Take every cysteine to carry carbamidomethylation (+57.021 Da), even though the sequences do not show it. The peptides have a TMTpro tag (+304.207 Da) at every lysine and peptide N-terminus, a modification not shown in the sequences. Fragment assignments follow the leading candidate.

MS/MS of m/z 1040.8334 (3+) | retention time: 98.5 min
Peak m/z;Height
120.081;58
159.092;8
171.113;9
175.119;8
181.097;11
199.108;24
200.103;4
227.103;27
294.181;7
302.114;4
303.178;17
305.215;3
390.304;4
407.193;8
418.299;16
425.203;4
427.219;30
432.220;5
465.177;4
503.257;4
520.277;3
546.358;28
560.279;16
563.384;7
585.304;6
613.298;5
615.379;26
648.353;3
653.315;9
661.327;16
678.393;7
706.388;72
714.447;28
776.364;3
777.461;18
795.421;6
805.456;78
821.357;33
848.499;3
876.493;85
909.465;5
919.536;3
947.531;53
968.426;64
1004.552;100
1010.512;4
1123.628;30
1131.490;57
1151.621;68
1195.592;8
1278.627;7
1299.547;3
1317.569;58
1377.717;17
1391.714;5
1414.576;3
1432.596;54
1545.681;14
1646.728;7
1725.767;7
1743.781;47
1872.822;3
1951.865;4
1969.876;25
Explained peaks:
- b7, 1004.55
- b5, 876.49
- b4, 805.46
- b3, 706.39
- b8, 1151.62
- y8, 968.43
- y10, 1317.57
- immonium F, 120.08
- y9, 1131.49
- y11, 1432.60
- b6, 947.53
- y14, 1743.78
- y7, 821.36
- internal PTID, 427.22
- a8, 1123.63
- b2, 546.36
- internal PE, 227.10
- y16, 1969.88
- internal PT, 199.11
- a4, 777.46
- b10, 1377.72
- y2, 303.18
- b1, 418.30
- y6, 661.33
- y5, 560.28
- y12, 1545.68
- internal PT-H2O, 181.10
- internal PEPTID, 653.32
- internal VA, 171.11
- y1, 175.12
- immonium W, 159.09
- a3, 678.39
- y14-H2O, 1725.77
- y13, 1646.73
- internal PTIDW, 613.30
- y3, 432.22
- internal PEPT, 425.20
- internal DW, 302.11
- y16-H2O, 1951.87
- a1, 390.30
- internal AAG, 200.10
- internal DWY, 465.18
- y4, 503.26
- a5, 848.50
- y15, 1872.82
- y11-H2O, 1414.58
- intact tag, 305.22
- y10-H2O, 1299.55
- a6, 919.54
- internal PTIDWY, 776.36
Proposed peptide: LQCVAAGFPEPTIDWYFCTGAEQR - 0.99
PTMs: only the fixed ones
Molecular formula: C134[13C]7H207N33[15N]2O41S2
Error: -0.7 ppm
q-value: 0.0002
Taxon: Rattus norvegicus
Measured neutral mass: 3119.478 Da

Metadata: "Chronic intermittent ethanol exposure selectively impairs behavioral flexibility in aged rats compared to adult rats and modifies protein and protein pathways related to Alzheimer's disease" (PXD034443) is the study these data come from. The sample was taken from Rattus norvegicus. Experimental condition: material: hippocampus; time: aged (70 weeks old at start); tmt mix: ethanol gavage and water gavage rats; fraction: 6. The digestion used trypsin. The instrument in this experiment was Q Exactive HF.